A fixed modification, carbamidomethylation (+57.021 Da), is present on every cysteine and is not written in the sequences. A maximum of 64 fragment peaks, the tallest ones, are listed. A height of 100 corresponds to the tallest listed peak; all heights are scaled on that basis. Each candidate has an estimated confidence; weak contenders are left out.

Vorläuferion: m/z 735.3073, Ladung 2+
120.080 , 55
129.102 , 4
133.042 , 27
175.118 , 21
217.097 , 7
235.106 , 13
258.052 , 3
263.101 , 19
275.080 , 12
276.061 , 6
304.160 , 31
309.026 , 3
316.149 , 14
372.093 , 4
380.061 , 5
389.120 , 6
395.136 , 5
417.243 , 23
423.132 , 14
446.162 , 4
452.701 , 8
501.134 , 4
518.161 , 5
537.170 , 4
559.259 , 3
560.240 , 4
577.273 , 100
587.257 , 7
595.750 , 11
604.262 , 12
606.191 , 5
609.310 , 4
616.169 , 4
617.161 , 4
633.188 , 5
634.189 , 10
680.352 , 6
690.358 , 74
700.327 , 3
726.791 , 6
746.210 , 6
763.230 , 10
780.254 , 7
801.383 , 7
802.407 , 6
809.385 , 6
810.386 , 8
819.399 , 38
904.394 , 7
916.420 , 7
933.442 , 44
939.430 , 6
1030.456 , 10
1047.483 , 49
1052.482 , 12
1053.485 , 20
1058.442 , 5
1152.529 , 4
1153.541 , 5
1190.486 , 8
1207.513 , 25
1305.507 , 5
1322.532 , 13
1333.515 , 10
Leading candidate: FDCNNEICIER [0.99]
Theoretical neutral mass: 1468.6075 Da
Precursor error: -5.1 ppm
Bond coverage: 10 of 10
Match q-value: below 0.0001
Species: Homo sapiens
Neutral mass: 1468.600 Da
Termini: one end was not made by the enzyme
Fragment annotation: {"imm. F": 120.080, "imm. C(cam)": 133.042, "y1": 175.118, "a2": 235.106, "b2": 263.101, "internal CN": 275.080, "internal DC": 276.061, "y2": 304.160, "internal CNN": 389.120, "a3": 395.136, "y3": 417.243, "b3": 423.132, "internal CNNE": 518.161, "b4": 537.170, "y4-H2O": 559.259, "y4": 577.273, "y9-NH3++": 595.750, "y9++": 604.262, "b5-NH3": 634.189, "y5": 690.358, "p-NH3++": 726.791, "b6-NH3": 763.230, "b6": 780.254, "y6-H2O": 801.383, "y6": 819.399, "y7-NH3": 916.420, "y7": 933.442, "y8-NH3": 1030.456, "y8": 1047.483, "y9-NH3": 1190.486, "y9": 1207.513, "y10-NH3": 1305.507, "y10": 1322.532}

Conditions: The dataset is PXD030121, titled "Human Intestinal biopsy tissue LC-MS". Taxon: Homo sapiens. The sample: material: colon biopsy tissue; clinical group: severe ulcerative colitis; treatment: none (no infliximab history). Enzymatic digestion was performed using trypsin. The peptide ions were fragmented by HCD; the mass spectrometer was Orbitrap Exploris 480.